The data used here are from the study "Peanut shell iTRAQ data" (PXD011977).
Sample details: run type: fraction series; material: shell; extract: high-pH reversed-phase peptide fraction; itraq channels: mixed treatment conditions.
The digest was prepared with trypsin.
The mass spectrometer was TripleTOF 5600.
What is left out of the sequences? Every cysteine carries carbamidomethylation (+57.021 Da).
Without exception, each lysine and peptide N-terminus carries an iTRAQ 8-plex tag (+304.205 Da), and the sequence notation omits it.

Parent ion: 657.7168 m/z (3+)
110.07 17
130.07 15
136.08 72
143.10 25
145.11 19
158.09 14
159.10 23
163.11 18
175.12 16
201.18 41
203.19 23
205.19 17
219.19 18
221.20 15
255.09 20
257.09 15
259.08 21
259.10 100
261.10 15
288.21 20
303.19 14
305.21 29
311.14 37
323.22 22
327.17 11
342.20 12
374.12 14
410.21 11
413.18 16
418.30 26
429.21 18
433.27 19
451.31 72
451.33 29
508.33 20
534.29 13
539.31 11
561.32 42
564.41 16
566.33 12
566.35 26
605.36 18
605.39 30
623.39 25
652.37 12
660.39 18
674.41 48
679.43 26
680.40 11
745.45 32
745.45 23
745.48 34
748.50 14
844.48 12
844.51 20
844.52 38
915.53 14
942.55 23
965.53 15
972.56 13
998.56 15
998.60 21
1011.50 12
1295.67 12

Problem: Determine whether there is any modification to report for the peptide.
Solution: Modifications to report: none.

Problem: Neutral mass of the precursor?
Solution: Subtract 1.00728 from the m/z and multiply the result by 3: 1970.129 Da.

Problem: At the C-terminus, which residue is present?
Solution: Lysine, K.

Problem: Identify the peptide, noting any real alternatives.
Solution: QQIAVATYLIDK (confidence 99%)

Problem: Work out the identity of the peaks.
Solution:
  451.31 y1
  566.35 y2
  679.43 y3
  433.27 b1
  561.32 b2
  674.41 b3
  745.45 b4
  844.52 b5
  605.36 y8-NH3(2+)
  998.60 b7-H2O
  136.08 Y immonium
  305.21 tag ion

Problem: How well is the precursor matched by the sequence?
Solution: Expected m/z 657.7293; deviation -19.1 ppm.

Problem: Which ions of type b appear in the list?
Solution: b1, b2, b3, b4 and b5.

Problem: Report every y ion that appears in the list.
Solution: y1, y2 and y3.